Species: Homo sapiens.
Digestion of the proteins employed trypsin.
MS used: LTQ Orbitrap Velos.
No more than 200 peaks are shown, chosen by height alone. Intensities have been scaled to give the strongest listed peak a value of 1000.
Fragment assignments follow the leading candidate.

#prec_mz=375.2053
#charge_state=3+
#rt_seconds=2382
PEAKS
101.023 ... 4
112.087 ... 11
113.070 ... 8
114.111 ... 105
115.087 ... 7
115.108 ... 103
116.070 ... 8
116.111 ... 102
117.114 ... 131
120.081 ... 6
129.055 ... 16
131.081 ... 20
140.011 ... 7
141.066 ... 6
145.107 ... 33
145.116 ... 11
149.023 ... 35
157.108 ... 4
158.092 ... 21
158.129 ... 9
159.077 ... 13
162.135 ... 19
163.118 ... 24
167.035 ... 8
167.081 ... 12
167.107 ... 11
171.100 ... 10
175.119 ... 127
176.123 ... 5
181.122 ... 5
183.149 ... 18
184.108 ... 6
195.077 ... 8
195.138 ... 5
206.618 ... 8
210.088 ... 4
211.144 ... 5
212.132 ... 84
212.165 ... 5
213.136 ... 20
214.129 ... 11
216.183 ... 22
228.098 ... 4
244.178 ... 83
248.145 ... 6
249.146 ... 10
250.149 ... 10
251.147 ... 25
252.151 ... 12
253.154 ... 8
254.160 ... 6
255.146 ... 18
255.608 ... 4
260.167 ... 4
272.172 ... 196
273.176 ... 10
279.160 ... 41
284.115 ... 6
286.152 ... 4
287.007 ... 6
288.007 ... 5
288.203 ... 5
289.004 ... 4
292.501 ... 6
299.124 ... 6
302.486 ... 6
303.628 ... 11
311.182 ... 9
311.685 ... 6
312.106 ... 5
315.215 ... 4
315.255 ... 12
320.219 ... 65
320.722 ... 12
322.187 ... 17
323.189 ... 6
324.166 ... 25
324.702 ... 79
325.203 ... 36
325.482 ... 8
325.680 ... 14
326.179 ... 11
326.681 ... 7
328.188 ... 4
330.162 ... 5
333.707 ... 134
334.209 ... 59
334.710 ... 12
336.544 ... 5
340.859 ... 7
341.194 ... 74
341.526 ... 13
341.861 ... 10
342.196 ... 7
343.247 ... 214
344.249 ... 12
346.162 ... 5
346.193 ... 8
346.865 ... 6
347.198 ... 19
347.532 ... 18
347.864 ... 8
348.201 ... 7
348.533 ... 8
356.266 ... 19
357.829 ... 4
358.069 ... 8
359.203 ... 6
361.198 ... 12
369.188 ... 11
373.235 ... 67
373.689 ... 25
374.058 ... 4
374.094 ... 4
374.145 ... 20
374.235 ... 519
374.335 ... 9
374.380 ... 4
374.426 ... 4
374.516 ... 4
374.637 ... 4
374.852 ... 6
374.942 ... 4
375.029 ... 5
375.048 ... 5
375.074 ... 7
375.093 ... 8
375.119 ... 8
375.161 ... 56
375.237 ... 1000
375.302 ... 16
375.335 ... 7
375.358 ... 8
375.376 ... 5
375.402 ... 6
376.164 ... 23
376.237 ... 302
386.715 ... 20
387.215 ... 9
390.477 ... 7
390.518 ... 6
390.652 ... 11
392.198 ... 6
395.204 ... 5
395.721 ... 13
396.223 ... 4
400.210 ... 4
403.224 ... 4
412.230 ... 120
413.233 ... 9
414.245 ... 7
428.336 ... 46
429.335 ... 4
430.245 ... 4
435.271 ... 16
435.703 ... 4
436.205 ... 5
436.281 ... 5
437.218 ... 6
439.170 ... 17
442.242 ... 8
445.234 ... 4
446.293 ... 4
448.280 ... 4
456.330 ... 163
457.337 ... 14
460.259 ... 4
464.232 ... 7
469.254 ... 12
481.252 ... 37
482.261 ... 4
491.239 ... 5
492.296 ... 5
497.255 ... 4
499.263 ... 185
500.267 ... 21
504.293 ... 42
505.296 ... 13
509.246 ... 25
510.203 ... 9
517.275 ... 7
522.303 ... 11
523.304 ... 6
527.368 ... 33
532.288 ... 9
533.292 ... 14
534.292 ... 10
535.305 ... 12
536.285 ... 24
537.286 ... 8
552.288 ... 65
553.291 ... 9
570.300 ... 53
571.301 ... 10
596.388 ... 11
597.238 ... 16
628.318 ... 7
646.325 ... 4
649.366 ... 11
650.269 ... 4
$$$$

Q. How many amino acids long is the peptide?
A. Number of residues: 9.

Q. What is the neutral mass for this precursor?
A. Subtract 1.00728 from the m/z and multiply the result by 3: 1122.594 Da.

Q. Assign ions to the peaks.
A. y1 +R (175.119); y2 +P (272.172); y3 +S[+79.9663] (439.170); y4 +A (510.203); y4(2+) (255.608); y5 +S (597.238); y5(2+) (299.124); b1 +[+144.1021]-V (244.178); b2 +V (343.247); b3 +L (456.330); b4 +A (527.368); y1-H2O (157.108); y1-NH3 (158.092); y2-H2O (254.160); y2-NH3 (255.146); y3-H3PO4 (341.194); y3-H3PO4(2+) (171.100); y4-H3PO4 (412.230); y4-H3PO4(2+) (206.618); y5-H3PO4 (499.263); y6-H3PO4 (570.300); y6-H2O (650.269); b5-H2O (596.388); a1 (216.183); a2 (315.255); a3 (428.336); int AS-CO (131.081); int AS-H2O (141.066); int AS (159.077); R-NH3 immonium (112.087); whole tag (145.107); reporter ion (114.111); reporter ion (115.108); reporter ion (116.111); reporter ion (117.114); y1 13C (176.123); y2 13C (273.176); y3-H3PO4 13C (342.196); b2 13C (344.249); y4-H3PO4 13C (413.233); a3 13C (429.335); b3 13C (457.337); y5-H3PO4 13C (500.267); y6-H3PO4 13C (571.301)

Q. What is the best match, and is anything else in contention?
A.
#1 [+144.1021]-VVLASAS[+79.9663]PR: 99%

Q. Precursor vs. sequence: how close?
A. We calculate m/z 375.2046, so the error is +1.8 ppm.

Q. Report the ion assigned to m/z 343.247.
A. Peak m/z 343.247 -> b2: the first 2 residues (VV), charge 1+.

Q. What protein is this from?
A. Probable bifunctional dTTP/UTP pyrophosphatase/methyltransferase protein (ASMTL, O95671), residues 15 to 23.